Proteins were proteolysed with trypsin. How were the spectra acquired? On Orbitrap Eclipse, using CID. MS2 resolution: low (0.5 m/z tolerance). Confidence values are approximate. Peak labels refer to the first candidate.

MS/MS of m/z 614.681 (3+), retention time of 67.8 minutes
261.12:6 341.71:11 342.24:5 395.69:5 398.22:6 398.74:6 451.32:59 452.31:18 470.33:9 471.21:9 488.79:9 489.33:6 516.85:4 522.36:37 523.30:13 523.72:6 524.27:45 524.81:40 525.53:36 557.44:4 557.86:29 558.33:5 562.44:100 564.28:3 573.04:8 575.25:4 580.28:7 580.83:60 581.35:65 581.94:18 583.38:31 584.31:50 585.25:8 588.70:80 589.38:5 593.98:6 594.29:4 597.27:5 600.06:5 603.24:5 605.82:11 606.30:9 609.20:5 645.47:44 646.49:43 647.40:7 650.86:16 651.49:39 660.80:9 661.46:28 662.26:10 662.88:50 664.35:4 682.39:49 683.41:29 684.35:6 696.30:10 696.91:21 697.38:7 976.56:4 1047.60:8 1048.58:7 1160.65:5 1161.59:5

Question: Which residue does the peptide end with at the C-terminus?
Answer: K, lysine.

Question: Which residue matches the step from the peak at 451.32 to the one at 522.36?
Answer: The gap comes to 71.04. The residue that fits is alanine (A), residue mass 71.04.

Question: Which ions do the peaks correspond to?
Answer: y1 +K[+304.2071] = 451.32, y2 +A = 522.36, y3 +C[+57.0215] = 682.39, y3 2+ = 341.71, y4 2+ +I = 398.22, b4 = 661.46, b7 +EAD = 976.56, b7 2+ = 488.79, b8 +A = 1047.60, b8 2+ = 524.27, b9 +I = 1160.65, b9 2+ = 580.83, b10 2+ +C[+57.0215] = 660.80, b11 2+ +A = 696.30, y3-H2O = 664.35, a3 = 562.44, y1 13C = 452.31, y2 13C = 523.30

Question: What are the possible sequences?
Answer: [+304.2071]-ATLAEADAIC[+57.0215]AK[+304.2071]
Reliability: almost certain, 99%
Lower-ranked matches: none found

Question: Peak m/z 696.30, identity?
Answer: Peak at m/z 696.30, assigned b11 2+: the first 11 residues (ATLAEADAICA), charge 2+.